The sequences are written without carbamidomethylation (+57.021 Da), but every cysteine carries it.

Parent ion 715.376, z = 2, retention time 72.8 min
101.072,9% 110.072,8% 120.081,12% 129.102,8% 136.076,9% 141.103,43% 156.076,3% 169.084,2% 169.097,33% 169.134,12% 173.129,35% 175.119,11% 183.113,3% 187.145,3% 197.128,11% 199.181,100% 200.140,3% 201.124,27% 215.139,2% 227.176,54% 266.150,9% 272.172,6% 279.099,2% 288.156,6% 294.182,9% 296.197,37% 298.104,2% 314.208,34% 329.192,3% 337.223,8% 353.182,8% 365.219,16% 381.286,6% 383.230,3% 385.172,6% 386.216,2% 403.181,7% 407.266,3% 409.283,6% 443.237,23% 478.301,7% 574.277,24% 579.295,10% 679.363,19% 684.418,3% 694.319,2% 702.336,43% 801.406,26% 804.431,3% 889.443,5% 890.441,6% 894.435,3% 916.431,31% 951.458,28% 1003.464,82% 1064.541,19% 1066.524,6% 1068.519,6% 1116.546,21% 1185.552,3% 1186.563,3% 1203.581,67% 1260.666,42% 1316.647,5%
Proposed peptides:
- LLSLSDVQMGGGPR - 0.90
Mods: none
Chemical formula: C60H104N18O20S
Monoisotopic mass: 1428.7395 Da
Bond coverage: 12 of 13
Measured neutral mass: 1428.737 Da
Order not fixed by the main ion series: none
Interpreted peaks: y1 = 175.119; y2 = 272.172; y3 = 329.192; y4 = 386.216; y5 = 443.237; y6 = 574.277; y7 = 702.336; y8 = 801.406; y9 = 916.431; y10 = 1003.464; y11 = 1116.546; y12 = 1203.581; b2 = 227.176; b3 = 314.208; y12-NH3 = 1186.563; b3-H2O = 296.197; b4-H2O = 409.283; a2 = 199.181; int. LS-CO = 173.129; int. LS-H2O = 183.113; int. LS = 201.124; int. SLS = 288.156; int. SLSD = 403.181; imm. Q = 101.072

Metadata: Origin (species): Paracoccus denitrificans PD1222. Experimental condition: strain: PD1222; material: cells; time: mid-exponential phase; extract: SDS lysate, tryptic peptides (SP3). Protease: trypsin. Instrument used: Q Exactive.